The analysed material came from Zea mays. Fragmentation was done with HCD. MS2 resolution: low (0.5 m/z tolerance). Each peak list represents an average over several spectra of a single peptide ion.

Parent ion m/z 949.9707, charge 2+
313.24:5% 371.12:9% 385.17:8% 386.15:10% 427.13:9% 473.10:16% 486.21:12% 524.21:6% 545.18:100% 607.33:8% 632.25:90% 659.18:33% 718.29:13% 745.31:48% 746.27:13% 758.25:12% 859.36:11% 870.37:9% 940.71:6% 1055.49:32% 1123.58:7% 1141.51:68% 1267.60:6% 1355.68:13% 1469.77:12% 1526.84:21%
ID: VSGEGGGDVSPVILSPDADK
Conf.: 0.90
Other contenders: none
Modified residues: none; Calculated mass: 1897.9269 Da; Cleavages seen: 8 of 19; Order not fixed by the main ion series: V1-E4, S10-I13, P16-K20
Peak labels:
ion	m/z
y5	545.18
y6	632.25
y7	745.31
y11	1141.51
y13	1355.68
y15	1469.77
y16	1526.84
b8	659.18
b9	758.25
b14	1267.60
y11-H2O	1123.58
y7 M+1	746.27